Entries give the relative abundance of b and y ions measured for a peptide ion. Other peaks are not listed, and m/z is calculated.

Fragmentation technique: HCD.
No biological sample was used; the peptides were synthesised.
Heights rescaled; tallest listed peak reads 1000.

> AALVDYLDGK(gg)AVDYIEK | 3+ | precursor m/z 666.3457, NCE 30
143.081 | 530 [b2]
147.113 | 200 [y1]
256.166 | 790 [b3]
276.155 | 310 [y2]
355.234 | 90 [b4]
389.239 | 170 [y3]
470.261 | 50 [b5]
540.290 | 60 [y8²⁺]
552.303 | 340 [y4]
568.801 | 190 [y9²⁺]
626.314 | 220 [y10²⁺]
633.324 | 60 [b6]
667.330 | 500 [y5]
682.856 | 380 [y11²⁺]
746.408 | 30 [b7]
764.388 | 560 [y12²⁺]
766.398 | 460 [y6]
821.902 | 1000 [y13²⁺]
837.435 | 960 [y7]
861.435 | 40 [b8]
871.436 | 940 [y14²⁺]
927.978 | 380 [y15²⁺]
963.496 | 50 [y16²⁺]
1079.573 | 110 [y8]
1136.595 | 490 [y9]
1251.622 | 580 [y10]
1364.706 | 130 [y11]
1527.769 | 40 [y12]
1642.796 | 50 [y13]

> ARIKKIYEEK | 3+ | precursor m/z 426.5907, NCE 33
147.113 | 710 [y1]
228.146 | 440 [b2]
276.155 | 660 [y2]
299.213 | 750 [b5²⁺]
341.230 | 180 [b3]
355.755 | 580 [b6²⁺]
405.198 | 270 [y3]
437.287 | 150 [b7²⁺]
469.325 | 940 [b4]
501.808 | 270 [b8²⁺]
566.330 | 190 [b9²⁺]
568.261 | 1000 [y4]
597.419 | 810 [b5]
681.345 | 390 [y5]
710.504 | 120 [b6]
809.440 | 80 [y6]

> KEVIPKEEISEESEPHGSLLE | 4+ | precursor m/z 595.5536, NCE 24
148.060 | 720 [y1]
258.145 | 11 [b2]
261.145 | 86 [y2]
470.297 | 65 [b4]
477.269 | 11 [b8²⁺]
533.811 | 21 [b9²⁺]
577.327 | 11 [b10²⁺]
621.311 | 32 [b16³⁺]
640.318 | 32 [b17³⁺]
641.848 | 21 [b11²⁺]
669.329 | 280 [b18³⁺]
706.369 | 32 [b12²⁺]
707.023 | 1000 [b19³⁺]
708.023 | 97 [y19³⁺]
744.718 | 495 [b20³⁺]
752.394 | 21 [y7]
814.407 | 43 [b14²⁺]
931.463 | 21 [b16²⁺]
1060.031 | 86 [b19²⁺]
1061.531 | 11 [y19²⁺]

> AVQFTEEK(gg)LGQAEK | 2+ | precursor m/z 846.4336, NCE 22
147.113 | 170 [y1]
171.113 | 140 [b2]
276.155 | 100 [y2]
299.171 | 620 [b3]
347.193 | 350 [y3]
446.240 | 160 [b4]
475.251 | 180 [y4]
532.273 | 710 [y5]
547.287 | 120 [b5]
645.357 | 360 [y6]
676.330 | 80 [b6]
697.352 | 200 [y11²⁺]
761.381 | 1000 [y12²⁺]
805.373 | 170 [b7]
810.915 | 150 [y13²⁺]
887.495 | 290 [y7]
1016.537 | 320 [y8]
1047.510 | 220 [b8]
1145.580 | 520 [y9]
1160.595 | 250 [b9]
1217.616 | 80 [b10]
1246.627 | 700 [y10]
1345.675 | 230 [b11]
1393.696 | 610 [y11]
1416.712 | 150 [b12]
1521.754 | 70 [y12]
1545.754 | 120 [b13]

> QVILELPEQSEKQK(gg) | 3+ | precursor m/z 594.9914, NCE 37
228.134 | 580 [b2]
261.156 | 20 [y1]
341.218 | 410 [b3]
389.214 | 20 [y2]
454.302 | 170 [b4]
517.309 | 690 [y3]
544.273 | 750 [y8²⁺]
583.345 | 400 [b5]
600.815 | 110 [y9²⁺]
646.352 | 320 [y4]
696.429 | 160 [b6]
733.384 | 1000 [y5]
861.442 | 460 [y6]
990.485 | 410 [y7]
1087.538 | 810 [y8]
1200.622 | 50 [y9]

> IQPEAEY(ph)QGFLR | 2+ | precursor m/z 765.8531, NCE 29
175.119 | 20 [y1]
242.150 | 160 [b2]
288.203 | 20 [y2]
492.293 | 30 [y4]
532.234 | 10 [y8²⁺]
620.352 | 30 [y5]
645.282 | 1000 [y10²⁺]
863.381 | 60 [y6]
992.424 | 50 [y7]
1063.461 | 180 [y8]
1192.503 | 30 [y9]
1289.556 | 610 [y10]